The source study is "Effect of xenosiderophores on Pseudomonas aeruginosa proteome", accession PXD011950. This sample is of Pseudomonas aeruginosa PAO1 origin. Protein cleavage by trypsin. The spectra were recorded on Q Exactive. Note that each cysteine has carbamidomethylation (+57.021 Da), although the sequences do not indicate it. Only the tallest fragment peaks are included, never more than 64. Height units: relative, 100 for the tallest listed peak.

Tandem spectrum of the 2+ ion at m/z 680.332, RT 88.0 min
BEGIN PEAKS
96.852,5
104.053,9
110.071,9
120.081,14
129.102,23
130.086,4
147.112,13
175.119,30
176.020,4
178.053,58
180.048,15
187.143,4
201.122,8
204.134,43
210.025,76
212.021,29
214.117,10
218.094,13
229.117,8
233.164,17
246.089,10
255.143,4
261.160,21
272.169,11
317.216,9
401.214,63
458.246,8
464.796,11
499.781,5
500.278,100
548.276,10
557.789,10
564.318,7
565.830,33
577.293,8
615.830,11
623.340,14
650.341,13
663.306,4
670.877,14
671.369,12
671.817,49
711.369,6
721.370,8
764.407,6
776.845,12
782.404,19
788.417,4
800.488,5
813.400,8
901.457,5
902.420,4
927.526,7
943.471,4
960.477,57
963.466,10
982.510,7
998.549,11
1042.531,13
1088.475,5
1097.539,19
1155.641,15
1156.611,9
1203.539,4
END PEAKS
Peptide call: NMDSLANRWPR, probability 0.99
Modified residues: none; Share of listed intensity explained: 29%; Bonds covered: 5 of 10; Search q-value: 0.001; Protein: Uncharacterized protein (PA0660, Q9I5R1); Organism: Pseudomonas aeruginosa; Neutral mass: 1358.649 Da; Residues whose order the peaks leave open: N1-M2, S4-R8
Matched peaks:
m/z 500.278: y8²⁺
m/z 671.817: precursor-NH3²⁺
m/z 175.119: y1
m/z 1097.539: y9-NH3
m/z 782.404: y6-NH3
m/z 218.094: a2
m/z 272.169: y2
m/z 557.789: y9²⁺
m/z 246.089: b2
m/z 104.053: M immonium
m/z 458.246: y3
m/z 982.510: y8-NH3
m/z 711.369: y5-NH3
m/z 1088.475: b9
m/z 902.420: b8
m/z 255.143: y2-NH3